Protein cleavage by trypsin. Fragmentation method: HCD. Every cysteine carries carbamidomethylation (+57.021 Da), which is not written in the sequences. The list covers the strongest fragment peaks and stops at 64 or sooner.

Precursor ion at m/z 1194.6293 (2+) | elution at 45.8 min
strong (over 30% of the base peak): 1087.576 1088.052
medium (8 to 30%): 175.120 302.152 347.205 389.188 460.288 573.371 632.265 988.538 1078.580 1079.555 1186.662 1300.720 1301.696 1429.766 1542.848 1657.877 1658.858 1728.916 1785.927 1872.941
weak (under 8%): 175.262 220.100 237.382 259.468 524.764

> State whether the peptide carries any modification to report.
Nope.

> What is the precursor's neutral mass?
The expression (m/z − 1.00728) × 2 evaluates to 2387.244 Da.

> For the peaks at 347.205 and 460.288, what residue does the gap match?
The distance between the peaks is 113.083, which fits the residue mass of leucine or isoleucine (L/I), 113.084.

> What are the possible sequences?
LTPGFSGADLENVVNEATILATR (confident, 99%)

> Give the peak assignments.
y1 = 175.120, y3 = 347.205, y4 = 460.288, y5 = 573.371, y9 = 988.538, y11 = 1186.662, y12 = 1300.720, y13 = 1429.766, y14 = 1542.848, y15 = 1657.877, y16 = 1728.916, y17 = 1785.927, y18 = 1872.941, internal PGF = 302.152

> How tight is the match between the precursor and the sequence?
The calculated m/z equals 1194.6239; accordingly, the error equals +4.5 ppm.

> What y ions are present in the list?
y1, y3, y4, y5, y9, y11, y12, y13, y14, y15, y16, y17 and y18.

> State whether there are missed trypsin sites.
It has none.

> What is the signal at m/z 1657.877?
The ion at m/z 1657.877 is y15, corresponding to the last 15 residues (DLENVVNEATILATR), charge 1+.